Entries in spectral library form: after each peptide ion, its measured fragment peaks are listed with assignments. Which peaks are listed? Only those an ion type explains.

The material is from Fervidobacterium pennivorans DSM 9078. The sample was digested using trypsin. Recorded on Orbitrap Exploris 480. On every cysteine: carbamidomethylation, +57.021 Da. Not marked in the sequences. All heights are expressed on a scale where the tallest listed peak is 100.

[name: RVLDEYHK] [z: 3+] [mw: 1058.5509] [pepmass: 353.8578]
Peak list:
'120.081' '14.4' b2-NH3 2+
'129.102' '94.8' y1-H2O
'129.114' '6.7' a1
'130.086' '22.7' y1-NH3
'136.076' '88.0' immonium Y
'147.113' '31.0' y1
'224.121' '7.8' y3 2+
'228.182' '60.8' a2
'256.177' '100.0' b2
'266.161' '17.5' y2-H2O
'279.638' '37.5' y4-H2O 2+
'284.171' '34.7' y2
'341.266' '16.9' a3
'369.261' '33.4' b3
'447.237' '17.3' y3
'467.260' '6.5' b4-NH3
'484.287' '57.1' b4
'558.268' '18.6' y4-H2O
'576.280' '14.4' y4
'613.329' '16.8' b5
'691.309' '15.1' y5
P(correct): 99%